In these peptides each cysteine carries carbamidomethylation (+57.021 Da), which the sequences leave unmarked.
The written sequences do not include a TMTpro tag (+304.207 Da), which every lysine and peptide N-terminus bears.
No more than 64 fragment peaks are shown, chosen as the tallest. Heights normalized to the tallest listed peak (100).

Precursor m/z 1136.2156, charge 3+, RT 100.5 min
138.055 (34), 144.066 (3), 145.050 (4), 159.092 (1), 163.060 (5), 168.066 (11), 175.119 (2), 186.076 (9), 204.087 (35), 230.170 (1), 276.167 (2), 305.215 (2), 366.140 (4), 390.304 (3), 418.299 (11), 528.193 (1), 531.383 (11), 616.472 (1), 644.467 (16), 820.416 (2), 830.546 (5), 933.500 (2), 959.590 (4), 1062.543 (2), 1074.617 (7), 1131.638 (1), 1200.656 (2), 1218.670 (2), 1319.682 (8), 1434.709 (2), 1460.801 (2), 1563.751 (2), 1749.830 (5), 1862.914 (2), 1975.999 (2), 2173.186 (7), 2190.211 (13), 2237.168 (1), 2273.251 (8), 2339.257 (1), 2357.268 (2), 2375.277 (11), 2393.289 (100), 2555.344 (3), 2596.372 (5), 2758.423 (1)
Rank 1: ILIWEDGSLEINN[Glycan:HexNAc2Hex5]ITR
Confidence: strong, 90%
Mods: an N-glycan of composition HexNAc2Hex5 on N13; Theoretical neutral mass: 3405.6245 Da; Mass error: +0.1 ppm; Intensity explained: 81%; Bond coverage: 11 of 15; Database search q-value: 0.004; Protein: Contactin-1 (Cntn1, Q63198); Position in protein: 461-476; Neutral mass: 3405.625 Da
Identified fragments:
- HexNAc fragment oxonium, 138.055
- HexNAc fragment oxonium, 144.066
- W immonium, 159.092
- HexNAc-2H2O oxonium, 168.066
- y1, 175.119
- HexNAc-H2O oxonium, 186.076
- HexNAc oxonium, 204.087
- y2, 276.167
- tag ion, 305.215
- HexHexNAc oxonium, 366.140
- a1, 390.304
- b1, 418.299
- Hex2HexNAc oxonium, 528.193
- b2, 531.383
- a3, 616.472
- b3, 644.467
- b4, 830.546
- b5, 959.590
- b6, 1074.617
- b7, 1131.638
- b8-H2O, 1200.656
- b8, 1218.670
- b10, 1460.801
- Y0, 2190.211
- Y1, 2393.289
- Y2, 2596.372
- Y3, 2758.423

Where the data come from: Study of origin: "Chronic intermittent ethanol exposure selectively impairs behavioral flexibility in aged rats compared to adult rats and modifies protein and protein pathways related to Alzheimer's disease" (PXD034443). In terms of species, the sample is from Rattus norvegicus. Digestion protease: trypsin. The mass spectrometer used for acquisition was Q Exactive HF.